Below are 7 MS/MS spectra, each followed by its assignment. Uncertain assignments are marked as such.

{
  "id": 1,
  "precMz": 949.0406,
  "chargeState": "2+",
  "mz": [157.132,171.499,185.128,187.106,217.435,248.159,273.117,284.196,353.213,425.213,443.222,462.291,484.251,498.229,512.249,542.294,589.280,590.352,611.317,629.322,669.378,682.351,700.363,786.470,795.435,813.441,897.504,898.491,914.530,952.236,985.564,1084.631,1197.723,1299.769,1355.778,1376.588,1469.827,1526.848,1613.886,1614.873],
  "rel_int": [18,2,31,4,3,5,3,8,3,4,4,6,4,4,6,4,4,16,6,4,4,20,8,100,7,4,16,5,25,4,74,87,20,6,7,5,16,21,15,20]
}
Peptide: AIVSGGGGTIVAQPVQTLTK (99%)
Modified residues: none | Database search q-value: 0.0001
Interpreted peaks: 248.159 (y2), 462.291 (y4), 590.352 (y5), 786.470 (y7), 914.530 (y8), 985.564 (y9), 1084.631 (y10), 1197.723 (y11), 1355.778 (y13), 1469.827 (y15), 1526.848 (y16), 1613.886 (y17), 185.128 (b2), 284.196 (b3), 542.294 (b7), 700.363 (b9), 813.441 (b10), 897.504 (y8-NH3), 353.213 (b4-H2O), 682.351 (b9-H2O), 795.435 (b10-H2O), 157.132 (a2), 187.106 (int VS), 273.117 (int GGGT)

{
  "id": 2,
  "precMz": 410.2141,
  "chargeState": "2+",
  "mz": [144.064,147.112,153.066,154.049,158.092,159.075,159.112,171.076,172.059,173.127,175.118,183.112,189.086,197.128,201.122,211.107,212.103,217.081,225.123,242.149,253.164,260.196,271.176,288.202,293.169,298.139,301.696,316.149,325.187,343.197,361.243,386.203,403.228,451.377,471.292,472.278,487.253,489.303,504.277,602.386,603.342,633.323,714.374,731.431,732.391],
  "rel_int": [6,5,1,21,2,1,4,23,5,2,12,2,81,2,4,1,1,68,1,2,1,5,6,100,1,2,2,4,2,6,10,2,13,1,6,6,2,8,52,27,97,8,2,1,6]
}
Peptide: SEVTDLR (99%)
Modified residues: none | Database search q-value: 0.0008
Interpreted peaks: 175.118 (y1), 288.202 (y2), 403.228 (y3), 504.277 (y4), 603.342 (y5), 732.391 (y6), 217.081 (b2), 316.149 (b3), 158.092 (y1-NH3), 271.176 (y2-NH3), 386.203 (y3-NH3), 487.253 (y4-NH3), 293.169 (y5-H2O²⁺), 714.374 (y6-H2O), 298.139 (b3-H2O), 189.086 (a2), 173.127 (int VT-CO), 183.112 (int VT-H2O), 201.122 (int VT)

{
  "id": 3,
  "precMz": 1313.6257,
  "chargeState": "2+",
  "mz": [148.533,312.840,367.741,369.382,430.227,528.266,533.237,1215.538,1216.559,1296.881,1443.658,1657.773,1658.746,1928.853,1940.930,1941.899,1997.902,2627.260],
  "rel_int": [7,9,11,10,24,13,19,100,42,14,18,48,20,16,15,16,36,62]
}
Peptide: LEGDLTGPSVGVEVPDVELEC[+58.0055]PDAK (60%); alternatively anything else (40%)
Interpreted peaks: 430.227 (y4), 1657.773 (y15), 1940.930 (y18), 1997.902 (y19), 528.266 (b5)

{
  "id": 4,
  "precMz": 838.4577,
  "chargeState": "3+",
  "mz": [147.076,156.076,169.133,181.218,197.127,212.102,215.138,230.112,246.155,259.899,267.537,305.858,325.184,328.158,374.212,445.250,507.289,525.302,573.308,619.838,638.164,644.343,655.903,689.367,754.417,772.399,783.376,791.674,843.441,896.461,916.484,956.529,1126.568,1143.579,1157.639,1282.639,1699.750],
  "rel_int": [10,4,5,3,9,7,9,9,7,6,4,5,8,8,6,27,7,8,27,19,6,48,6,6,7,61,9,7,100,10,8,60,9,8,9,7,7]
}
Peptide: AGTLTVEELGATLTSLLAQAQAQAR (90%)
Modified residues: none | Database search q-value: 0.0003
Interpreted peaks: 246.155 (y2), 374.212 (y3), 445.250 (y4), 573.308 (y5), 644.343 (y6), 772.399 (y7), 843.441 (y8), 956.529 (y9), 230.112 (b3), 1143.579 (b12), 212.102 (b3-H2O), 325.184 (b4-H2O), 525.302 (b6-H2O), 783.376 (b8-H2O), 896.461 (b9-H2O), 197.127 (int TL-H2O), 215.138 (int TL), 328.158 (int QAQ)

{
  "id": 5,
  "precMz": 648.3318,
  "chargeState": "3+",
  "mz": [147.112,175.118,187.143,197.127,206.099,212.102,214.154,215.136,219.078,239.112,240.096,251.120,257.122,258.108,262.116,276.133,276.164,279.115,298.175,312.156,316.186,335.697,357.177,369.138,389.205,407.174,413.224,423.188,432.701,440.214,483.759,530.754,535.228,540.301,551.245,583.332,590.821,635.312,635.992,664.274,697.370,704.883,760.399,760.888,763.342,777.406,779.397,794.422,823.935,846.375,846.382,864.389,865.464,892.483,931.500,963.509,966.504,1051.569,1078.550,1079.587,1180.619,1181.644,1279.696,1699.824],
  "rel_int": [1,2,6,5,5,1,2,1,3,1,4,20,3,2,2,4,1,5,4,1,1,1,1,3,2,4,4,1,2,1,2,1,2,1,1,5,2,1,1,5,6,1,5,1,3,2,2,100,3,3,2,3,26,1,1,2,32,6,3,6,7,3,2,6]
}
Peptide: TPGTSYEKLTSSSMGKIR (90%)
Modified residues: none | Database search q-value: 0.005
Interpreted peaks: 175.118 (y1), 865.464 (y8), 966.504 (y9), 483.759 (y9²⁺), 1079.587 (y10), 540.301 (y10²⁺), 357.177 (b4), 432.701 (b8²⁺), 1078.550 (b10), 760.399 (y7-H2O), 389.205 (int LTSS)

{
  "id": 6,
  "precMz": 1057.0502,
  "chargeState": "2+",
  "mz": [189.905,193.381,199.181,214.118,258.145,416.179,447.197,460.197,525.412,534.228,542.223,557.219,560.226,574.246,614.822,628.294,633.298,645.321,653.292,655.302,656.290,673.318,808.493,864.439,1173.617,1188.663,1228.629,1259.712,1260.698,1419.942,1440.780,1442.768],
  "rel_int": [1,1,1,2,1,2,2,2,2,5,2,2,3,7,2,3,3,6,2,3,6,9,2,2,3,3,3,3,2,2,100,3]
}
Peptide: KVELVEETRQLDSTYFR (60%); alternatively anything else (40%)
Interpreted peaks: 673.318 (y5), 1440.780 (b12)

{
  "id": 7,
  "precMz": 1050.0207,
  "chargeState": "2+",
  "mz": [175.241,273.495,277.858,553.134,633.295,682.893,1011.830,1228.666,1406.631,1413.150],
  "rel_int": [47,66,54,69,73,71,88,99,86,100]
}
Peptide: NDHDFLEKDLVEPLCRR (60%); alternatively anything else (40%)
Interpreted peaks: 1228.666 (y10)

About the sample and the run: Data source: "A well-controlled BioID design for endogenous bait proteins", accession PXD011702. The sample is from Homo sapiens. The peptides come from proteins digested with trypsin. These spectra were measured on Q Exactive. Fragment peaks have been charge-reduced to 1+ wherever their charge could be determined.